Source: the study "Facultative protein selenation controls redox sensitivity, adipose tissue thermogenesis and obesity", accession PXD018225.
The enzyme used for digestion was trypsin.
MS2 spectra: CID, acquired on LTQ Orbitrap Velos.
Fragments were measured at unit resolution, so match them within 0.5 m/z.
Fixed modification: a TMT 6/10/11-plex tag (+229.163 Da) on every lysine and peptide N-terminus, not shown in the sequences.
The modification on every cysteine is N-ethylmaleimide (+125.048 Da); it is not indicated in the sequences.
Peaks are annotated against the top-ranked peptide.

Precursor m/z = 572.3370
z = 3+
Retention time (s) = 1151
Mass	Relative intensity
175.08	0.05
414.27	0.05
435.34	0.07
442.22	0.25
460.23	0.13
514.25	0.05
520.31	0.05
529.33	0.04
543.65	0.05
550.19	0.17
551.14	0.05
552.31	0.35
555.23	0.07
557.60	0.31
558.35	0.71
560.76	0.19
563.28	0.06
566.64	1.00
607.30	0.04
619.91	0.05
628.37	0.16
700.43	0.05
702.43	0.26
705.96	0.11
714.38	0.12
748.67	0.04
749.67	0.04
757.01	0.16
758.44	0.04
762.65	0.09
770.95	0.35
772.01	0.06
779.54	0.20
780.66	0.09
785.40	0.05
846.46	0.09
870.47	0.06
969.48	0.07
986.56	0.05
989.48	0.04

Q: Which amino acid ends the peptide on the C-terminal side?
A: Arginine, i.e. R.

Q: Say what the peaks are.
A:
y1 175.08
y7 846.46
y9^2 550.19
y10^2 628.37
b2 460.23
b5^2 435.34
b10^2 714.38
b11^2 770.95
b2-H2O 442.22
parent-H2O^3 566.64

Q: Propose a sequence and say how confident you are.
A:
  TERPRPNTFVIR, probability 99%

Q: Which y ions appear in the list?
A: y1, y7, y9 and y10.